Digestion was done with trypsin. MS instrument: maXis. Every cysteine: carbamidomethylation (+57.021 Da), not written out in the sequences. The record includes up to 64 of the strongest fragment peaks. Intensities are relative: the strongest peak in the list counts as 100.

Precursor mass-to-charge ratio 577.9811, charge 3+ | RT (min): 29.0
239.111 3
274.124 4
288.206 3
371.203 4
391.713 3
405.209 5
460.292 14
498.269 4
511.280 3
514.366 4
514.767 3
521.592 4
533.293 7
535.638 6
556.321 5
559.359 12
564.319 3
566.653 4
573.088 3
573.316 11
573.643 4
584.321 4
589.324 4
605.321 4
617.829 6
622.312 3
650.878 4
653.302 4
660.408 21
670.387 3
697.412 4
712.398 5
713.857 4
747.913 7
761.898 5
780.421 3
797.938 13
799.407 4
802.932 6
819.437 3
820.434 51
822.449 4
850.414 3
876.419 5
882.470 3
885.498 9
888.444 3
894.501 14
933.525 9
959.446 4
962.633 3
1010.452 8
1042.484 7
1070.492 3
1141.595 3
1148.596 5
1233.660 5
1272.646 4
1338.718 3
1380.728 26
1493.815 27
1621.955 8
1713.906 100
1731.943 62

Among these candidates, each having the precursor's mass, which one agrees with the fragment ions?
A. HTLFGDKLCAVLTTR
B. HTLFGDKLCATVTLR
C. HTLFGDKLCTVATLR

Candidate C, HTLFGDKLCTVATLR. Tally of matched b and y ions: 9 for A, 10 for B and 13 for C.

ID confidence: 0.99
Marked peaks:
| m/z | ion |
|---|---|
| 239.111 | b2 |
| 288.206 | y2 |
| 460.292 | y4 |
| 559.359 | y5 |
| 653.302 | b6-H2O |
| 660.408 | y6 |
| 713.857 | b13-H2O 2+ |
| 797.938 | y14 2+ |
| 799.407 | b7 |
| 820.434 | y7 |
| 894.501 | b8-H2O |
| 933.525 | y8 |
| 1233.660 | y11 |
| 1272.646 | b11 |
| 1380.728 | y12 |
| 1493.815 | y13 |